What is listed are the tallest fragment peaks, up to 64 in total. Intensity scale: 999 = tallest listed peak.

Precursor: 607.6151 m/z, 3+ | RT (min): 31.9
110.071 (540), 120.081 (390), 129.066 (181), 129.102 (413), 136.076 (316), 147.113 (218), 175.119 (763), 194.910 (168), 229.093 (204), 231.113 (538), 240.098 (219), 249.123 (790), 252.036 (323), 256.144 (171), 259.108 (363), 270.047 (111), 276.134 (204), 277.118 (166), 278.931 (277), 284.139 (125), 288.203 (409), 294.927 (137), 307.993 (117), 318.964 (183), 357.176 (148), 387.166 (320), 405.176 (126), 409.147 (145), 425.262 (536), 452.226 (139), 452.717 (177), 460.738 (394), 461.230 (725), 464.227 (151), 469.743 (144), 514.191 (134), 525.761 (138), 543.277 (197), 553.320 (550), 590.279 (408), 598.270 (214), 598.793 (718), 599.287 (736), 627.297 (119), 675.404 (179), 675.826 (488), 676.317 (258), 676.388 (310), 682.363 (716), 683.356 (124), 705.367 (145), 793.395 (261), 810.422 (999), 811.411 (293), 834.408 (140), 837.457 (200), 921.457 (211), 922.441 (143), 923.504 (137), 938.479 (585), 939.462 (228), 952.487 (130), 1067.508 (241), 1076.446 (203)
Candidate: GGNAGNPWDDGPHDGVKK - 0.90
Mods: none
Error: -0.2 ppm
Explained intensity: 13%
Bonds covered: 7 of 17
Order taken from the database: G1-N3, A4-N6, G11-K17
Identified fragments: 110.071 H immonium, 129.102 y1-H2O, 147.113 y1, 229.093 b3, 627.297 y11^2+, 675.826 y12^2+, 837.457 y8, 952.487 y9, 1067.508 y10
Likely co-fragmented peptide: EFQQEQHLR, 2+, precursor 607.80. Ions: 175.119 y1, 277.118 b2, 288.203 y2, 405.176 b3, 425.262 y3, 553.320 y4, 682.363 y5, 810.422 y6, 938.479 y7

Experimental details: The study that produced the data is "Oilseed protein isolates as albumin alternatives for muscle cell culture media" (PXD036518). Sample conditions: organism: Brassica napus; material: rapeseed protein isolate; extract: alkaline extraction, acid precipitation, soluble at pH 7.2, ultrafiltration 3 kDa. Proteolysis: trypsin. Spectra were recorded on Orbitrap Exploris 480 using HCD fragmentation.